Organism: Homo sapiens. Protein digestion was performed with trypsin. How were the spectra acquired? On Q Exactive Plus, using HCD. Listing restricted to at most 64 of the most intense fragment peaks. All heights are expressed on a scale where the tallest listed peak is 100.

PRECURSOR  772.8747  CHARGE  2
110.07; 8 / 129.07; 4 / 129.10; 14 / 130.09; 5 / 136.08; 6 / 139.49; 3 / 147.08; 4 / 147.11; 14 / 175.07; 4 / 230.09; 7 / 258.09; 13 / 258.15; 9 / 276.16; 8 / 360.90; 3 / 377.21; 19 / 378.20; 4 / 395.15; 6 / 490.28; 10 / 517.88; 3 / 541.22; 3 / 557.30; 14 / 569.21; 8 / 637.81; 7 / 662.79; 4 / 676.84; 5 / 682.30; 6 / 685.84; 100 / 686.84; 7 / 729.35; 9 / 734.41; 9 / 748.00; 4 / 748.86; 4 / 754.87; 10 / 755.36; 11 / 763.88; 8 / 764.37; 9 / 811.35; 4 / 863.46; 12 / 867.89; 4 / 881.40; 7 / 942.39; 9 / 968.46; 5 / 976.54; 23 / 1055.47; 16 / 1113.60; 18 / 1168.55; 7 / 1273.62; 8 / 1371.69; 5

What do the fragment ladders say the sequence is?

The precursor is at m/z 772.8747, its charge is 2+, and its neutral mass is 1543.735 Da.

We read the y series from the C-terminus, starting from water plus a proton (19.018):
y1 147.11: +128.09 = K
y2 276.16: +129.05 = E
y3 377.21: +101.05 = T
y4 490.28: +113.07 = L/I
y6 734.41: +244.13 = possibly F + P, or L/I + M (order not shown)
y7 863.46: +129.05 = E
y8 976.54: +113.08 = L/I
y9 1113.60: +137.06 = H
y10 1273.62: +160.02 = C(+57.02)
From the final y ion to the whole peptide (MH+): 271.12 = possibly D + R (order not shown)

b series | from N-terminus | start H+ (1.007):
b2 175.07: +174.06 = maybe S + S
b 569.21: +394.14 = an unresolved gap
b 682.30: +113.09 = L/I
b 811.35: +129.05 = E
b 942.39: +131.04 = M
b 1055.47: +113.08 = L/I
b 1168.55: +113.08 = L/I
Final b -> MH+ less water: 358.18 = an unresolved gap

Given the precursor mass, the b ion at 175.07 and the y ion at 1273.62 break bonds that are 97.06 apart: P

These singly charged ions give only part of the sequence: <174.06>PC[+57.0215]HLEMLLTEK. I and L are not distinguished.

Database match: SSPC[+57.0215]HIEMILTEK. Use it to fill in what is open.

The gap of 174.06 is SS, calculated 174.064.
Calculated mass 1543.737 Da; observed 1543.735 Da.

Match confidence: very high
Peak annotations:
y1	147.11
y2	276.16
y3	377.21
y4	490.28
y6	734.41
y7	863.46
y8	976.54
y9	1113.60
y9++	557.30
y10	1273.62
y11++	685.84
y12++	729.35
b2	175.07
b5	569.21
b6	682.30
b7	811.35
b8	942.39
b9	1055.47
b10	1168.55
y1-H2O	129.10
y1-NH3	130.09
y2-H2O	258.15
y11-H2O++	676.84
a2	147.08
a5	541.22
precursor-H2O++	763.88
precursor-NH3++	764.37
internal PC[+57.0215]-CO	230.09
internal PC[+57.0215]	258.09
internal PC[+57.0215]H	395.15
immonium H	110.07